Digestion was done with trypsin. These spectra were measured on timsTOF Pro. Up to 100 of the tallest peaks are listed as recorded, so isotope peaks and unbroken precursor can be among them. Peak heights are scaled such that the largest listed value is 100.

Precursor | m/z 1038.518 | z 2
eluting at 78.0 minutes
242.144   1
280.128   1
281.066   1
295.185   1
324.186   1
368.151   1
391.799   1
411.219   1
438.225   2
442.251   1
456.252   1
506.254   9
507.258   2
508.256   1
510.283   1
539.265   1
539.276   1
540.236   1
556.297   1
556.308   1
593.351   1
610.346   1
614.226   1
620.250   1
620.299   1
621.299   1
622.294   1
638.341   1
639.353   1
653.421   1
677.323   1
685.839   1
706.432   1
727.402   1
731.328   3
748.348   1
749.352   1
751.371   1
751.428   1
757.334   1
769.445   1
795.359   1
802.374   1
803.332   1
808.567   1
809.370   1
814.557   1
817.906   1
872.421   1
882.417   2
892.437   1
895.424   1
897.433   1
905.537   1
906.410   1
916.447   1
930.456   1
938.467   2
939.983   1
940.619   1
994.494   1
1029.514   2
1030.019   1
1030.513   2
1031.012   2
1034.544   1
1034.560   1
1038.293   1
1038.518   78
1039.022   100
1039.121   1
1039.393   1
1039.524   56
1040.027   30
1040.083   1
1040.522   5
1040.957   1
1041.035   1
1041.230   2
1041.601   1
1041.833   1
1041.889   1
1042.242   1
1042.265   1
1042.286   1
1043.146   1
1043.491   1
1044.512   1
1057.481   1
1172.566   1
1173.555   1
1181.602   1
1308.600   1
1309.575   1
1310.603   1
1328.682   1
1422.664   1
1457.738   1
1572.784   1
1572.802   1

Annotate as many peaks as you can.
[(506.25, "y(4)"), (620.30, "y(5) +N"), (748.35, "y(6) +Q"), (895.42, "y(7) +F"), (1308.60, "y(10) +HEF"), (817.91, "y(13)++ +NVL"), (938.47, "y(15)++ +IQ"), (556.31, "b(5)"), (905.54, "b(8) +VLH"), (1034.56, "b(9) +E"), (1181.60, "b(10) +F"), (1328.68, "b(11) +F"), (731.33, "y(6)-NH3"), (809.37, "y(13)-NH3++"), (539.28, "b(5)-NH3"), (638.34, "b(6)-NH3"), (751.43, "b(7)-NH3"), (1029.51, "p-H2O++"), (1038.52, "p++"), (507.26, "y(4) 13C"), (508.26, "y(4) 13C2"), (621.30, "y(5) 13C"), (1030.02, "p-H2O++ 13C"), (1030.51, "p-H2O++ 13C2"), (1031.01, "p-H2O++ 13C3"), (1039.02, "p++ 13C"), (1039.52, "p++ 13C2"), (1040.03, "p++ 13C3")]

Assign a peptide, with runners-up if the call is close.
TVIQNVLHEFFQNPDFK [confident]

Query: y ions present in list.
y4, y5, y6, y7, y10, y13 and y15.

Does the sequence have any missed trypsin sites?
It has none.